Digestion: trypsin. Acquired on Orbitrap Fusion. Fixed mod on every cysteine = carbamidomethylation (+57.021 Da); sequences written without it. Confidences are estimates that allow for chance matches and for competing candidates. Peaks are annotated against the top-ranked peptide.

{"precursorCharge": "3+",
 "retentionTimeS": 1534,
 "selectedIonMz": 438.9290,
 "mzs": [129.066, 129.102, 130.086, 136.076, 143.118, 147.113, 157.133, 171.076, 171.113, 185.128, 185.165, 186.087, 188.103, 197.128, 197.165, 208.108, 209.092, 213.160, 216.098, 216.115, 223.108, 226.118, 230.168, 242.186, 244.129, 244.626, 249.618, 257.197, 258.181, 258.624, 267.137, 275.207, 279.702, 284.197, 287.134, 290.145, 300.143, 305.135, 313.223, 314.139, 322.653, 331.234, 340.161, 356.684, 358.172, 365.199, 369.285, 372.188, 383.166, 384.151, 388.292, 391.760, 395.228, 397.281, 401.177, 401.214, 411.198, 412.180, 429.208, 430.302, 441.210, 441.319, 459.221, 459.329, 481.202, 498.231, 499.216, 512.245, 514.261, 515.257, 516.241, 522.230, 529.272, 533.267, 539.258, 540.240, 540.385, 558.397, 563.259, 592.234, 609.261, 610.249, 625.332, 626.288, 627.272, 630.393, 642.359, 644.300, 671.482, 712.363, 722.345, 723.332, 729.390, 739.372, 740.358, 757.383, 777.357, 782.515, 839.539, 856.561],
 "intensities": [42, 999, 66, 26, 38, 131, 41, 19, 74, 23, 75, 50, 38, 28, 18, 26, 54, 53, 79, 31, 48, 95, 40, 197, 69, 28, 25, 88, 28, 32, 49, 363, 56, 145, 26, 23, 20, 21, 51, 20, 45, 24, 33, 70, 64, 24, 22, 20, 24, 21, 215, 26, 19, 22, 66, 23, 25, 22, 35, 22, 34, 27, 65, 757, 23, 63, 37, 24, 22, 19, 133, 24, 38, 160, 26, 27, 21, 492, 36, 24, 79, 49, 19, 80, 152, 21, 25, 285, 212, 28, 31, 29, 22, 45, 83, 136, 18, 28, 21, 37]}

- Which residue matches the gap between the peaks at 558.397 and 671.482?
  The spacing of 113.085 matches leucine or isoleucine (L/I), whose residue mass is 113.084.

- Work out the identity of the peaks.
  129.10 y1-H2O+ | 130.09 y1-NH3+ | 143.12 int(VA-CO) | 147.11 y1+ | 157.13 int(AL-CO) | 171.08 b3-NH3++ | 171.11 int(VA) | 185.13 int(AL) | 185.17 int(LV-CO) | 186.09 int(GQ) | 188.10 int(NT-CO) | 213.16 int(LV) | 216.10 int(NT) | 226.12 b2-H2O+ | 230.17 y4++ | 242.19 int(LK) | 244.13 b2+ | 249.62 b5-H2O++ | 257.20 y2-H2O+ | 258.18 y2-NH3+ | 258.62 b5++ | 275.21 y2+ | 279.70 y5++ | 284.20 int(LVA) | 287.13 int(TGQ) | 313.22 int(ALK) | 314.14 b6-NH3++ | 322.65 b6++ | 340.16 b3-H2O+ | 358.17 b3+ | 388.29 y3+ | 391.76 y7-NH3++ | 397.28 int(LVAL) | 401.18 int(NTGQ) | 401.21 int(KNTG) | 441.21 b4-H2O+ | 441.32 y4-H2O+ | 459.22 b4+ | 459.33 y4+ | 498.23 b5-H2O+ | 499.22 b5-NH3+ | 516.24 b5+ | 558.40 y5+ | 626.29 b6-H2O+ | 627.27 b6-NH3+ | 644.30 b6+ | 671.48 y6+ | 729.39 a7+ | 739.37 b7-H2O+ | 740.36 b7-NH3+ | 757.38 b7+ | 782.52 y7-NH3+ | 839.54 y8-NH3+ | 856.56 y8+

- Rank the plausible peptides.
  DKNTGQLVALKK
Probability: 99%